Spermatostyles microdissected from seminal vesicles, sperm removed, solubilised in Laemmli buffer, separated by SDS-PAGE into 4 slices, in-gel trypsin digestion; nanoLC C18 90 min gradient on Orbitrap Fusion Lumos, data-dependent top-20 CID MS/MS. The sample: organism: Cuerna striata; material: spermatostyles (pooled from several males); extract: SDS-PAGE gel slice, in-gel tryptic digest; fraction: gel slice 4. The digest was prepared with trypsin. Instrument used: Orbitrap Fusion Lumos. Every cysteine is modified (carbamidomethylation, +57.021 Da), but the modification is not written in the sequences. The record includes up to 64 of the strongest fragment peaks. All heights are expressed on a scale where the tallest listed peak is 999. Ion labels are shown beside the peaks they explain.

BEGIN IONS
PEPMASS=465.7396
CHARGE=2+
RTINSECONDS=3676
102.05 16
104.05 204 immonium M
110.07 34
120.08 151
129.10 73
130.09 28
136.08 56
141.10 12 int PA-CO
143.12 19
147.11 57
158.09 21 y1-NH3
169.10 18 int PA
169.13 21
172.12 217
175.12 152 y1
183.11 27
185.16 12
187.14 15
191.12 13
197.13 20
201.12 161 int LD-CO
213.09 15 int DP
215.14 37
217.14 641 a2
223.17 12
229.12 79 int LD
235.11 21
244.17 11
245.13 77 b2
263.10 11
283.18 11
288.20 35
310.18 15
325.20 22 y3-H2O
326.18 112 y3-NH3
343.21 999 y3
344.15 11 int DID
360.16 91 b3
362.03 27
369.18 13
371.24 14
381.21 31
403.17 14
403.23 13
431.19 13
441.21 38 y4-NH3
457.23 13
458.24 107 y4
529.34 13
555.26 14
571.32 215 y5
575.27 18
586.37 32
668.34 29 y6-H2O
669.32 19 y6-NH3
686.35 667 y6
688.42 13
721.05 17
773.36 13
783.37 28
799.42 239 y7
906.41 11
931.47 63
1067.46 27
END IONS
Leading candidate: MLDIDPAR
Confidence: confident, 99%
Modifications: none | Monoisotopic mass: 929.4641 Da | Mass error: +0.6 ppm | Share of listed intensity explained: 75% | Backbone bonds with an ion: 6 of 7 | Neutral mass: 929.465 Da | Order not shown by the fragments: P6-A7